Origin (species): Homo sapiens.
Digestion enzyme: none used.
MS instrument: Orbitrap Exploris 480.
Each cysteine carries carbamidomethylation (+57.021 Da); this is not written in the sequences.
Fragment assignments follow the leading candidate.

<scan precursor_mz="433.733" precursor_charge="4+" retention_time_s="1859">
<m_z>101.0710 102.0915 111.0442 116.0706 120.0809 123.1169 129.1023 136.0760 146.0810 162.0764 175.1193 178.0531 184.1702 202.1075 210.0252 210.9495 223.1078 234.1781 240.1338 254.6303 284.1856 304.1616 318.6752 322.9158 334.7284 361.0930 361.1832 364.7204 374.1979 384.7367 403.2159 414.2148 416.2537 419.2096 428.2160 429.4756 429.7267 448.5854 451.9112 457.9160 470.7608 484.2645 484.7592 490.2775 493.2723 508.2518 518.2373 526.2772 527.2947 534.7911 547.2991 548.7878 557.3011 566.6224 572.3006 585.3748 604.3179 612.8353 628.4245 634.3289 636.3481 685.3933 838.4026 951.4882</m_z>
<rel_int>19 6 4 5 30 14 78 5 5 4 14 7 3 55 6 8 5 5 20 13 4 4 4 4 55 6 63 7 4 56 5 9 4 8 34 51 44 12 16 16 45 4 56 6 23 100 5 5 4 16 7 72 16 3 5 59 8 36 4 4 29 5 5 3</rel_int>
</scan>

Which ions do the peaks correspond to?
y4 (508.25); b9^2 (548.79); y3 (361.18); b8^2 (484.76); parent-NH3^4 (429.48); parent-NH3^4 isotope (429.73); b10^2 (612.84); b7^2 (428.22); imm F (120.08); y5 (636.35); imm Q (101.07); b11^3 (457.92); y1 (175.12); y4^2 (254.63); b10-NH3^2 (604.32); b7-H2O^2 (419.21); b7-NH3 (838.40); y5^2 (318.68); y2 (304.16); b8-NH3 (951.49)

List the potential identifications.
#1 (pyro)-QRLRCASIQKFGER - 99%

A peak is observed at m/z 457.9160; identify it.
The peak at m/z 457.9160 belongs to b11^3, i.e. the first 11 residues (QRLRCASIQKF), charge 3+.

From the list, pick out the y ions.
y1, y2, y3, y4 and y5.